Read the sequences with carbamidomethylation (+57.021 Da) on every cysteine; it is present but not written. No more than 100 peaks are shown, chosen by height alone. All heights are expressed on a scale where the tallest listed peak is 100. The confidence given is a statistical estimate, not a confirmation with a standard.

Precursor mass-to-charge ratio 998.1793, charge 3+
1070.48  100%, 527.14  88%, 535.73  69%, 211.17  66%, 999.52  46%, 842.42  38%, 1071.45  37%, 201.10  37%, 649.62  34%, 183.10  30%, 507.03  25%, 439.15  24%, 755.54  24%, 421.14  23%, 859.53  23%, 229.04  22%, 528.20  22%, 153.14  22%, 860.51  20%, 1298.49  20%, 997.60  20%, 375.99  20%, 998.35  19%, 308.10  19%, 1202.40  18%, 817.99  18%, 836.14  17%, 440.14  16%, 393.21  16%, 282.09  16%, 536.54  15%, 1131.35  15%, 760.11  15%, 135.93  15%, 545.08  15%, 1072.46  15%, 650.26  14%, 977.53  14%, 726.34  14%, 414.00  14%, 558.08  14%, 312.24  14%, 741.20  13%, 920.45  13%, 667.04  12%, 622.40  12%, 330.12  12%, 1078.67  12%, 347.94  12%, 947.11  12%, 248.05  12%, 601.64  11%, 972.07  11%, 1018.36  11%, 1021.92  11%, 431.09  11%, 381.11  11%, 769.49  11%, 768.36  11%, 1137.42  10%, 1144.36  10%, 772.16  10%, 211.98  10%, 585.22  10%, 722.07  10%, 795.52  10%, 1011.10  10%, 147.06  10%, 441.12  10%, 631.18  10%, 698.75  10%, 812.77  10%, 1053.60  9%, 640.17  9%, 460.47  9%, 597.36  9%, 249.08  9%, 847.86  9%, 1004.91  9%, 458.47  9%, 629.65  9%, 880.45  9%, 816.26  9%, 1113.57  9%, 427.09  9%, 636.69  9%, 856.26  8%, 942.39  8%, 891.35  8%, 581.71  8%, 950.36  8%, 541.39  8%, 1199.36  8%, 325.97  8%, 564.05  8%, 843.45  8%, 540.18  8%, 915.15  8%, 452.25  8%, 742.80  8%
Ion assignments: y1 147.06; y5 527.14; y6 640.17; y8 842.42; y10 1070.48; y10++ 535.73; y12 1298.49; y12++ 649.62; b3 375.99; b4 507.03; b7 836.14; b13++ 742.80; b15++ 847.86; y2-NH3 229.04; b8-H2O 915.15; y5 isotope 528.20; y8 isotope 843.45; y10 isotope 1071.45
Likeliest peptide: SCQMPTMPMPLPLPLPMPMTTIPAIVK, 0.99
PTMs: only the fixed ones
Elemental formula: C134H226N30O34S6
Monoisotopic mass: 2991.5202 Da
Mass error: -1.4 ppm
Explained intensity: 32%
Bond coverage: 10 of 26
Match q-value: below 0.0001
Order not fixed by the main ion series: S1-Q3, P5-M7, P8-L13, P14-L15, P16-M17, P18-M19, P23-V26

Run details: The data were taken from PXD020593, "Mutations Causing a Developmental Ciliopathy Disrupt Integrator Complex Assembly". Species listed for the study: Drosophila melanogaster and Homo sapiens. enzyme=trypsin. Instrument: Orbitrap Fusion. Fragment masses are of low resolution, good to about 0.5 m/z.